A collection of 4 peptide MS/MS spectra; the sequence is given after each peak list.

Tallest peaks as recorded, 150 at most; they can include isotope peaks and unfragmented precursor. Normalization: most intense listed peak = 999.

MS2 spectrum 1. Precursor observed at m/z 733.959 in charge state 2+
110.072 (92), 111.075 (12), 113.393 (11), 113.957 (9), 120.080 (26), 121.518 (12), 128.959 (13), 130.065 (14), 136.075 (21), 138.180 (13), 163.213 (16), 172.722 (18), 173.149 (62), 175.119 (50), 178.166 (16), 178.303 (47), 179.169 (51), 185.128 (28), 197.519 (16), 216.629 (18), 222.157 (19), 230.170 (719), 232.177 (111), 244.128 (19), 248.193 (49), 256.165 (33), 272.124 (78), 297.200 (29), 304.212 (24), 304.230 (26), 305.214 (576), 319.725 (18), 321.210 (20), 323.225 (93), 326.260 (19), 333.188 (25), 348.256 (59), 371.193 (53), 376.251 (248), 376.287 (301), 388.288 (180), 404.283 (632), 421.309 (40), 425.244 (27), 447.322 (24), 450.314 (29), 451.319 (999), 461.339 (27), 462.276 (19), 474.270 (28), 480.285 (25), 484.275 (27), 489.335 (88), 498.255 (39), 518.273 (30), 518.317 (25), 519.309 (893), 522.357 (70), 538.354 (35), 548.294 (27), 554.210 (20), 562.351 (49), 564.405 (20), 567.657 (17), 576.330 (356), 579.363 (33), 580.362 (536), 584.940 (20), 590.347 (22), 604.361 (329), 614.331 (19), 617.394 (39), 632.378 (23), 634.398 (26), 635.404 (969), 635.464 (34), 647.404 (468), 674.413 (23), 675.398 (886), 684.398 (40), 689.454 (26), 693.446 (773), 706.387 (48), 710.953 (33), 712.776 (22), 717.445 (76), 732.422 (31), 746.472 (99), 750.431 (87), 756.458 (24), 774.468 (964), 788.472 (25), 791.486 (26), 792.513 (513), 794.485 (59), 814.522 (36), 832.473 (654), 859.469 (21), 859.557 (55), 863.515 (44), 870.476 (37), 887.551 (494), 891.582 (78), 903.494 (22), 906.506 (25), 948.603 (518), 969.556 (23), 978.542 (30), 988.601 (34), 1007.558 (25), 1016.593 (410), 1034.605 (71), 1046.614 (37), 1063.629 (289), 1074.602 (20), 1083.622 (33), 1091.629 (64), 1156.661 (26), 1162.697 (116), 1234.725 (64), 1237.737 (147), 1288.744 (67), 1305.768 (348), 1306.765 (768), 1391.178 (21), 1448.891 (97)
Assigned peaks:
m/z 451.32: y1
m/z 580.36: y2
m/z 693.45: y3
m/z 792.51: y4
m/z 891.58: y5
m/z 948.60: y6
m/z 1063.63: y7
m/z 404.28: b1
m/z 519.31: b2
m/z 576.33: b3
m/z 675.40: b4
m/z 774.47: b5
m/z 887.55: b6
m/z 1016.59: b7
m/z 562.35: y2-H2O
m/z 756.46: b5-H2O
m/z 376.29: a1
m/z 647.40: a4
m/z 746.47: a5
m/z 859.56: a6
m/z 988.60: a7
m/z 256.17: int GVV
m/z 272.12: int DGV
m/z 371.19: int DGVV
m/z 305.21: whole tag
Best match: [TMTpro]-VDGVVLEK[TMTpro], probability 99%
Intensity explained: 57%
Cleavages seen: 7 of 7

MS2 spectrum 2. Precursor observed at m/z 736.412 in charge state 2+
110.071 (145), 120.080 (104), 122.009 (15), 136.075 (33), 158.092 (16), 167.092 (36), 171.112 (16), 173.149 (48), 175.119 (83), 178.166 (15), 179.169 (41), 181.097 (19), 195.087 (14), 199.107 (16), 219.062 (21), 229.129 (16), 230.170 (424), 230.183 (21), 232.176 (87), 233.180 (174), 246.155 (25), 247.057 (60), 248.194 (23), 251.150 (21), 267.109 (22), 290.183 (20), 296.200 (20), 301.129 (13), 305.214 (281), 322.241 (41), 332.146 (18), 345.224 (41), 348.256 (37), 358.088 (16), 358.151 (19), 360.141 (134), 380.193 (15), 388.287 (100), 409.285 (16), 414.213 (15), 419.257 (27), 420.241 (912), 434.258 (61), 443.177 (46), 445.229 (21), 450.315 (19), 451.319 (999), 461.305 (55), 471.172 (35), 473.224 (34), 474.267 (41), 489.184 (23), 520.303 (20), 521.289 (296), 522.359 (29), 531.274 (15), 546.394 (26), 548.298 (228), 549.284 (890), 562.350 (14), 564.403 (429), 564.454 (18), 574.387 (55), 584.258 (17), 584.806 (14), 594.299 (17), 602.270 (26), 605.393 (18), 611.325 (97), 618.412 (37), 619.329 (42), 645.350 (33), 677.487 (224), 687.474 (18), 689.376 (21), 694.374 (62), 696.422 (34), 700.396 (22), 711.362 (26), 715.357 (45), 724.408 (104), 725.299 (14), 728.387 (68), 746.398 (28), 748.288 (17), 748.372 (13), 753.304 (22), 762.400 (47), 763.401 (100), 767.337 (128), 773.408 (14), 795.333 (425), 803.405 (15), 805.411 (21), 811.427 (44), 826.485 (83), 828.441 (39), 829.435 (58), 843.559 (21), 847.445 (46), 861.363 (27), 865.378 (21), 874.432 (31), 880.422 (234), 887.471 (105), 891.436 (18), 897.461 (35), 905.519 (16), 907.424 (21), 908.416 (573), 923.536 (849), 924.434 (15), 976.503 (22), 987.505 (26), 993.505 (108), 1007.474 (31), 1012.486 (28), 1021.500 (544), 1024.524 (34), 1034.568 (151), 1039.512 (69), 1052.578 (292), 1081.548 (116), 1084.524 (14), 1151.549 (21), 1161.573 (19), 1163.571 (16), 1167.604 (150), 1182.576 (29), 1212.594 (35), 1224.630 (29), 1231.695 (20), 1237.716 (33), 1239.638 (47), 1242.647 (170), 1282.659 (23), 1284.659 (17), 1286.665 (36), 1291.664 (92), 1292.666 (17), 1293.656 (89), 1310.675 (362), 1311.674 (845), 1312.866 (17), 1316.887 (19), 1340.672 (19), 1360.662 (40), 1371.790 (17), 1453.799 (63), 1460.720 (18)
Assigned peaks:
m/z 451.32: y1
m/z 564.40: y2
m/z 677.49: y3
m/z 826.49: y4
m/z 923.54: y5
m/z 1052.58: y6
m/z 420.24: b1
m/z 549.28: b2
m/z 795.33: b4
m/z 908.42: b5
m/z 1021.50: b6
m/z 546.39: y2-H2O
m/z 1034.57: y6-H2O
m/z 531.27: b2-H2O
m/z 521.29: a2
m/z 767.34: a4
m/z 880.42: a5
m/z 993.51: a6
m/z 219.06: int PC[+45.9877]-CO
m/z 247.06: int PC[+45.9877]
m/z 360.14: int PC[+45.9877]L
m/z 473.22: int PC[+45.9877]LL
m/z 489.18: int EPC[+45.9877]L
m/z 305.21: whole tag
Best match: [+304.2071]-DEPC[+45.9877]LLK[+304.2071], probability 90%

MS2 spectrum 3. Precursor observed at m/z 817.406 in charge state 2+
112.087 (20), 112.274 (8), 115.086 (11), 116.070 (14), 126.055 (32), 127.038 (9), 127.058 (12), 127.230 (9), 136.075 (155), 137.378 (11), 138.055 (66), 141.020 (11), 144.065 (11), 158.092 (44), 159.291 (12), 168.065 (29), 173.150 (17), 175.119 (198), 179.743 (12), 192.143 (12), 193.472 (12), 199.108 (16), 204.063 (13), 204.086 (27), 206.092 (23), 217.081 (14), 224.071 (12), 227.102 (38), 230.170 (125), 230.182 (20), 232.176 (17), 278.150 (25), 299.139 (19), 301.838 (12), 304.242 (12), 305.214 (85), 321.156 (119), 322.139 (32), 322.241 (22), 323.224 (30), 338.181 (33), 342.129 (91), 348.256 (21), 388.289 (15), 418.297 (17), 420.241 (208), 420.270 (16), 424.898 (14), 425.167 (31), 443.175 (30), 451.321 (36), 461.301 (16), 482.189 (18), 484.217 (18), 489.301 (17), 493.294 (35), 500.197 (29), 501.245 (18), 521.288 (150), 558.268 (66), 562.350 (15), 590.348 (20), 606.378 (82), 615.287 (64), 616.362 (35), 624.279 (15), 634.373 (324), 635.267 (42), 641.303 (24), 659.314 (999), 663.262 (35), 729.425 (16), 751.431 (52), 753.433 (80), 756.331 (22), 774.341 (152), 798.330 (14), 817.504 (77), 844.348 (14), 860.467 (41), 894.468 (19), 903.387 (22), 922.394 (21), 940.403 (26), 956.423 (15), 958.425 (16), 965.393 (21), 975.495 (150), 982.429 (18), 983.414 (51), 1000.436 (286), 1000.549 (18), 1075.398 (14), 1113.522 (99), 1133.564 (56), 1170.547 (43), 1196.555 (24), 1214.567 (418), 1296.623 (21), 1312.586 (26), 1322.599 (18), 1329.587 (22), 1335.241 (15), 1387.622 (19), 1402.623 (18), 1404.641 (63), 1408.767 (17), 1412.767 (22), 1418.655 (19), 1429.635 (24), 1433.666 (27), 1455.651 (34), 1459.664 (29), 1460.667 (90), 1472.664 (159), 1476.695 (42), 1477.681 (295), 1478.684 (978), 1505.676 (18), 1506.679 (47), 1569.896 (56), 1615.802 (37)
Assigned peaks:
m/z 175.12: y1
m/z 338.18: y2
m/z 501.25: y3
m/z 558.27: y4
m/z 659.31: y5
m/z 774.34: y6
m/z 903.39: y7
m/z 1000.44: y8
m/z 1113.52: y9
m/z 1214.57: y10
m/z 420.24: b1
m/z 521.29: b2
m/z 634.37: b3
m/z 860.47: b5
m/z 975.50: b6
m/z 1133.56: b8
m/z 1296.62: b9
m/z 158.09: y1-NH3
m/z 321.16: y2-NH3
m/z 484.22: y3-NH3
m/z 641.30: y5-H2O
m/z 756.33: y6-H2O
m/z 982.43: y8-H2O
m/z 983.41: y8-NH3
m/z 1196.56: y10-H2O
m/z 616.36: b3-H2O
m/z 493.29: a2
m/z 606.38: a3
m/z 199.11: int PE-CO
m/z 217.08: int DT
m/z 227.10: int PE
m/z 322.14: int TGY
m/z 342.13: int PED
m/z 443.18: int PEDT
m/z 500.20: int PEDTG
m/z 663.26: int PEDTGY
m/z 112.09: imm. R-NH3
m/z 136.08: imm. Y
m/z 305.21: whole tag
Best match: [TMTpro]-DTLPEDTGYYR, probability 99%
Intensity explained: 55%
Cleavages seen: 10 of 10

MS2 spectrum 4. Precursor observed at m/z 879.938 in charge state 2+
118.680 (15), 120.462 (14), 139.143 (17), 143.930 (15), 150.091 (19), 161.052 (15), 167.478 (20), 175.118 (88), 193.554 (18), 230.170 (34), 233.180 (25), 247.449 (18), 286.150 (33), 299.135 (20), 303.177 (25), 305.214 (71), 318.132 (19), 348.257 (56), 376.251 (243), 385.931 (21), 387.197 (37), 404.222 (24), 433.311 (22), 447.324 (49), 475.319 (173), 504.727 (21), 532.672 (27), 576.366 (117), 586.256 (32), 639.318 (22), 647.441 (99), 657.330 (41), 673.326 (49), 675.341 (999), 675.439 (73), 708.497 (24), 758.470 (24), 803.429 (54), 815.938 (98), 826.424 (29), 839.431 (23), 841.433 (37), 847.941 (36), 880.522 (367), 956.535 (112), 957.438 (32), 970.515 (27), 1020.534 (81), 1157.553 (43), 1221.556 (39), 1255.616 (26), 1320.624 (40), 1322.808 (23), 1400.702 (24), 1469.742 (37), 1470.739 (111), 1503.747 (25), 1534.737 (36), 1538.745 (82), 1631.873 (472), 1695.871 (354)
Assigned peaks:
m/z 175.12: y1
m/z 303.18: y2
m/z 404.22: y3
m/z 675.34: y6
m/z 376.25: b1
m/z 475.32: b2
m/z 576.37: b3
m/z 675.44: b4
m/z 286.15: y2-NH3
m/z 387.20: y3-NH3
m/z 657.33: y6-H2O
m/z 758.47: b5-CH4SO
m/z 1020.53: b7-CH4SO
m/z 348.26: a1
m/z 447.32: a2
m/z 647.44: a4
m/z 847.94: precursor-CH4SO(2+)
m/z 305.21: whole tag
Best match: [TMTpro]-AVTVM[Oxidation]M[Oxidation]DPSSTQR, probability 99%
Intensity explained: 47%
Cleavages seen: 8 of 12

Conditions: Material from Mus musculus was analysed. The proteins were cleaved with trypsin. Tandem mass spectra were obtained on Orbitrap Fusion Lumos.